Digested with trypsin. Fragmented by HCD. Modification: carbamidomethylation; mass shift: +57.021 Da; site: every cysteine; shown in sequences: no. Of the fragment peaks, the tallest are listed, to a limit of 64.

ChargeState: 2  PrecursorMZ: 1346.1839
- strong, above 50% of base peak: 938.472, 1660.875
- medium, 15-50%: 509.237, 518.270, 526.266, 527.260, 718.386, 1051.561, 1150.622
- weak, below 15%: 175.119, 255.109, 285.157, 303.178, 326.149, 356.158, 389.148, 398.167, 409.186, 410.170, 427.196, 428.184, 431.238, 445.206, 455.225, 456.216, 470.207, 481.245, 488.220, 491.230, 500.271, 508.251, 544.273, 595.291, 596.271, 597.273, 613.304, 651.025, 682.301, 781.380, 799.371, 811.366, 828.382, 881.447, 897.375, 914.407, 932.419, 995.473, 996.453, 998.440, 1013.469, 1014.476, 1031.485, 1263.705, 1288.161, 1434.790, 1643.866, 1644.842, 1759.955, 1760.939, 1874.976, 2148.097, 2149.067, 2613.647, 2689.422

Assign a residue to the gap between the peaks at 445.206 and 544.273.
A residue mass of 99.068, that of valine (V), matches the observed gap of 99.067.

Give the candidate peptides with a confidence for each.
ANSATVSWDVPEGNIVIGYSISQQR (very strong)

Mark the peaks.
175.119 -> y1+; 303.178 -> y2+; 431.238 -> y3+; 518.270 -> y4+; 718.386 -> y6+; 881.447 -> y7+; 938.472 -> y8+; 1051.561 -> y9+; 1150.622 -> y10+; 1263.705 -> y11+; 1434.790 -> y13+; 1660.875 -> y15+; 1759.955 -> y16+; 1874.976 -> y17+; 2148.097 -> y19+; 445.206 -> b5+; 544.273 -> b6+; 932.419 -> b9+; 1031.485 -> b10+; 1643.866 -> y15-NH3+; 255.109 -> b3-H2O+; 326.149 -> b4-H2O+; 427.196 -> b5-H2O+; 428.184 -> b5-NH3+; 526.266 -> b6-H2O+; 613.304 -> b7-H2O+; 799.371 -> b8-H2O+; 914.407 -> b9-H2O+; 1013.469 -> b10-H2O+; 285.157 -> GNI internal; 389.148 -> SWD internal; 398.167 -> PEGN internal; 488.220 -> VSWD internal; 1014.476 -> b10-H2O+ iso1

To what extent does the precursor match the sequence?
That is an error of +8.6 ppm, since the calculated m/z is 1346.1723.

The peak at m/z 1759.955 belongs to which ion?
m/z 1759.955 is labelled y16+, which refers to the last 16 residues (VPEGNIVIGYSISQQR), charge 1+.

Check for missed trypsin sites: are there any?
None.

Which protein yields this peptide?
Fibronectin type III domain-containing protein 4 (FNDC4, Q9H6D8), residues 60 to 84.